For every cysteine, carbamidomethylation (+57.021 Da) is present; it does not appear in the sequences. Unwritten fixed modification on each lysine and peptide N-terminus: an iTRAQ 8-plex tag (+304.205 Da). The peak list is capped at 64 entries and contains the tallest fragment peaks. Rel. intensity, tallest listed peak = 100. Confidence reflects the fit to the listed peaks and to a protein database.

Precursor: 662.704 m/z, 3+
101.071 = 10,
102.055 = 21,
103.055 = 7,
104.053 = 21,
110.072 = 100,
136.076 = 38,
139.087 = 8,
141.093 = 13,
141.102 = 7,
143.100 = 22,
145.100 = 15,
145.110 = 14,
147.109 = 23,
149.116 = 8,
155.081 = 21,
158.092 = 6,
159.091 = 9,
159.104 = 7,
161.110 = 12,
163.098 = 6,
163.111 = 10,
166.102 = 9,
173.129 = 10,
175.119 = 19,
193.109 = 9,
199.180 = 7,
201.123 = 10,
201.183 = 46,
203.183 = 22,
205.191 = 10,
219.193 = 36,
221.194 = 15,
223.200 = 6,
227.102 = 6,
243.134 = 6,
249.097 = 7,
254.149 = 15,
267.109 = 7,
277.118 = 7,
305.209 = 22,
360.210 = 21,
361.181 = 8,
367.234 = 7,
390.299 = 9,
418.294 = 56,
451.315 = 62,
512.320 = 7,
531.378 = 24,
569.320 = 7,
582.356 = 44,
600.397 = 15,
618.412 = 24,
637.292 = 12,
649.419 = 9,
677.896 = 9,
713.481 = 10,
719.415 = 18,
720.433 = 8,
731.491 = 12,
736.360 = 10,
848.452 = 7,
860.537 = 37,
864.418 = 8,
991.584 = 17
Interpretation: IISIEMFEHMK
Estimated confidence: very high, 99%
PTMs: only the fixed ones | Monoisotopic mass: 1985.0939 Da | From protein: Uncharacterized protein (PCOR1329_LOCUS81733, A0ABN9Y1U4) | Protein positions: 234-244 | Measured neutral mass: 1985.090 Da
Matched peaks:
101.071 = 10 n/a,
102.055 = 21 imm E,
103.055 = 7 n/a,
104.053 = 21 imm M,
110.072 = 100 imm H,
136.076 = 38 n/a,
139.087 = 8 n/a,
141.093 = 13 n/a,
141.102 = 7 n/a,
143.100 = 22 n/a,
145.100 = 15 n/a,
145.110 = 14 n/a,
147.109 = 23 n/a,
149.116 = 8 n/a,
155.081 = 21 n/a,
158.092 = 6 n/a,
159.091 = 9 n/a,
159.104 = 7 n/a,
161.110 = 12 n/a,
163.098 = 6 n/a,
163.111 = 10 n/a,
166.102 = 9 n/a,
173.129 = 10 internal IS-CO,
175.119 = 19 n/a,
193.109 = 9 n/a,
199.180 = 7 n/a,
201.123 = 10 internal IS,
201.183 = 46 n/a,
203.183 = 22 n/a,
205.191 = 10 n/a,
219.193 = 36 n/a,
221.194 = 15 n/a,
223.200 = 6 n/a,
227.102 = 6 n/a,
243.134 = 6 internal IE,
249.097 = 7 internal EH-H2O,
254.149 = 15 n/a,
267.109 = 7 internal EH,
277.118 = 7 internal FE,
305.209 = 22 tag ion,
360.210 = 21 y3^2+,
361.181 = 8 n/a,
367.234 = 7 n/a,
390.299 = 9 a1,
418.294 = 56 b1,
451.315 = 62 y1,
512.320 = 7 n/a,
531.378 = 24 b2,
569.320 = 7 n/a,
582.356 = 44 y2,
600.397 = 15 b3-H2O,
618.412 = 24 b3,
637.292 = 12 n/a,
649.419 = 9 n/a,
677.896 = 9 n/a,
713.481 = 10 b4-H2O,
719.415 = 18 y3,
720.433 = 8 n/a,
731.491 = 12 b4,
736.360 = 10 n/a,
848.452 = 7 y4,
860.537 = 37 b5,
864.418 = 8 n/a,
991.584 = 17 b6

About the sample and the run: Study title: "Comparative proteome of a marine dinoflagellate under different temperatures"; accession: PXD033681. Source species: Prorocentrum donghaiense. Sample details: material: cells; medium: K medium in filtered seawater (30 psu); itraq mix: 19, 22, 25 and 28 °C, two biological replicates each. Digestion protease: trypsin. Instrument: Q Exactive (fragmentation by HCD).